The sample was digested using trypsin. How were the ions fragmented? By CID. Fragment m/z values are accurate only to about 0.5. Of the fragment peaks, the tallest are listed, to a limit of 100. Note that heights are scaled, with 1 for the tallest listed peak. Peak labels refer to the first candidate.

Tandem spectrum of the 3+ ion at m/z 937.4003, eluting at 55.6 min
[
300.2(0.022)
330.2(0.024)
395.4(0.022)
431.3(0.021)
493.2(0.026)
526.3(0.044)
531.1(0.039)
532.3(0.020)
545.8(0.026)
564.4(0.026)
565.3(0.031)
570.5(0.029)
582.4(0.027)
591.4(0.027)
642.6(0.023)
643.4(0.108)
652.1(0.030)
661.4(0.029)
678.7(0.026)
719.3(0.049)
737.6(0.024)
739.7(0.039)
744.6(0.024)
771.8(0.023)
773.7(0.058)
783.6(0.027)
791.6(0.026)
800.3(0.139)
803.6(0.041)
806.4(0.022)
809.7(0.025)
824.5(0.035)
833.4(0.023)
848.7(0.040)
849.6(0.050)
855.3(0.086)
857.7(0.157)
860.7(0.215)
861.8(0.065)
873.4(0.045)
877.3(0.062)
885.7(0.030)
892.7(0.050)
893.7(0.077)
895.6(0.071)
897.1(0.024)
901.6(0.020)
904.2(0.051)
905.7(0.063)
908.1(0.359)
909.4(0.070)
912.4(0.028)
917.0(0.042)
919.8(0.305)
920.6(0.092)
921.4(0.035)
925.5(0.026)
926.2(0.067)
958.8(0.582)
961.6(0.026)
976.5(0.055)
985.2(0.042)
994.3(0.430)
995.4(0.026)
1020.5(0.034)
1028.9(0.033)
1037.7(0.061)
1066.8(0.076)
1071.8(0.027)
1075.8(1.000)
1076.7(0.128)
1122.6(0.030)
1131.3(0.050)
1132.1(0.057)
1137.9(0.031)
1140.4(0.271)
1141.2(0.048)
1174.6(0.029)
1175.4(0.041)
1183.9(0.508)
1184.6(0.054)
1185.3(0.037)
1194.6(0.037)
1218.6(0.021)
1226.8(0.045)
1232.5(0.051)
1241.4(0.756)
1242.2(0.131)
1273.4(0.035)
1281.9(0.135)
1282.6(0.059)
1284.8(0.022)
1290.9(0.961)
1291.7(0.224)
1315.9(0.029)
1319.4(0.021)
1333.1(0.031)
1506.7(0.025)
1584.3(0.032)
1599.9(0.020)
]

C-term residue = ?
That is lysine (K).

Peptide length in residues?
24 residues long.

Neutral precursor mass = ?
Evaluating 3 × (m/z − 1.00728) gives 2809.179 Da.

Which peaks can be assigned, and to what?
976.5 y8+
800.3 y13++
857.7 y14++ +D
908.1 y15++ +T
958.8 y16++ +T
994.3 y17++ +A
1075.8 y18++ +Y
1140.4 y19++ +E
1183.9 y20++ +S
1241.4 y21++ +D
1290.9 y22++ +V
860.7 y22+++
330.2 b3+ +TEV
661.4 b6+ +DSE
643.4 b6-H2O+
1281.9 y22-H2O++ or y22-NH3++

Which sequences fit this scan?
TEVDSEYATTDNEEHIQEQSNQDK - almost certain

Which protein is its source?
DUF2188 domain-containing protein (NWMN_2406, A0A0H3KIU5), residues 103 to 126.